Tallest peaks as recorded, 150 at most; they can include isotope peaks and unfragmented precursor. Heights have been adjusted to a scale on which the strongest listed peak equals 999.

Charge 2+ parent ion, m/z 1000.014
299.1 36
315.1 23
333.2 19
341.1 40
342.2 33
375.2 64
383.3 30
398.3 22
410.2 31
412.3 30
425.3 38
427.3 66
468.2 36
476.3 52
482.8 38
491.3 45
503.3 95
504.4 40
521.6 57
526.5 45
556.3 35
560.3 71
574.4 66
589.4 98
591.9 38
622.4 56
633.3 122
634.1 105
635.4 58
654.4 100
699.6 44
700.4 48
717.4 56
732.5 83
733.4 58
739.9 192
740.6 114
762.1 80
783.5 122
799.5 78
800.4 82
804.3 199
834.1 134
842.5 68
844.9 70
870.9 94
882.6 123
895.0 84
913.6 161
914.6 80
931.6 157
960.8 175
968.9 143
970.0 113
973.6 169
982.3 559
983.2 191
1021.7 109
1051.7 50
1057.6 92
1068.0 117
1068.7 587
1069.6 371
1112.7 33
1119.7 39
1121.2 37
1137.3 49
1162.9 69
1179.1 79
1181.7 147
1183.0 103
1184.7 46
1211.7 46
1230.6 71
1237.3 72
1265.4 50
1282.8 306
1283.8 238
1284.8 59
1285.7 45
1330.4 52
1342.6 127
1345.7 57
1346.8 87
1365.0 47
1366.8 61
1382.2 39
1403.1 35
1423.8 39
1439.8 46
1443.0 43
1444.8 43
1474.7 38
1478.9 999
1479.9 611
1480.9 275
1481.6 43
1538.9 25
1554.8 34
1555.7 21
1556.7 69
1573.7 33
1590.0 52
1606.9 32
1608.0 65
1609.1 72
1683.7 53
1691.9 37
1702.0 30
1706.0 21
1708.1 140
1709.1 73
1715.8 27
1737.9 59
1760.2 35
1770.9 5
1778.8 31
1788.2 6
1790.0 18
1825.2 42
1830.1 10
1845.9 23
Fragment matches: 375.2 [b3-H2O], 427.3 [y4], 503.3 [b4-H2O], 654.4 [y6], 699.6 [b6-H2O], 700.4 [b6-NH3], 717.4 [b6], 739.9 [y14++], 783.5 [y7], 800.4 [b7-H2O], 804.3 [y15++], 882.6 [y8], 913.6 [b8-H2O], 931.6 [b8], 1068.7 [y10], 1069.6 [y10 isotope], 1181.7 [y11], 1282.8 [y12], 1283.8 [y12 isotope], 1345.7 [b12], 1478.9 [y14], 1479.9 [y14 isotope], 1554.8 [b14-H2O], 1555.7 [b14-H2O isotope], 1590.0 [y15-NH3], 1606.9 [y15], 1708.1 [y16], 1709.1 [y16 isotope], 1770.9 [b16-NH3]
Best match: YQTQPVTLGEVEQVQSGK(+8) [very high]
Modifications: a heavy SILAC label on K18
Formula: C80[13C]6H139N21[15N]2O31
Calculated mass: 1998.0149 Da
Explained intensity: 45%
Bond coverage: 10 of 17
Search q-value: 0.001
Protein: Supervillin (Svil, Q8K4L3)
Position in protein: 809-826
Taxon: Mus musculus
Measured neutral mass: 1998.013 Da
Order not shown by the fragments: Y1-Q2, P5-V6, G9-E10, Q13-V14, Q15-K18

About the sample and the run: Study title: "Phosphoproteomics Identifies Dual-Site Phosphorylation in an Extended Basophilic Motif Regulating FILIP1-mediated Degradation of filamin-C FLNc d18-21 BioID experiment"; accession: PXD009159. Organism: Mus musculus. Triple SILAC C2 myotubes with electrical pulse stimulation for 4 h, 50 µM biotin for 24 h, lysates mixed 1:1:1, streptavidin bead capture, on-bead trypsin digestion, nano-RPLC C18 on LTQ Orbitrap Elite with CID. Recorded for this sample: strain: C2; material: myotubes; treatment: electrical pulse stimulation 4 h; time: differentiation day 4; extract: streptavidin pull-down of biotinylated proteins; mixed conditions: BirA* control, BirA*-FLNc d18-21 with biotin, BirA*-FLNc d18-21 without biotin. Proteolytic enzyme: trypsin. Source instrument: LTQ Orbitrap Elite. Fragment masses are of low resolution, good to about 0.5 m/z.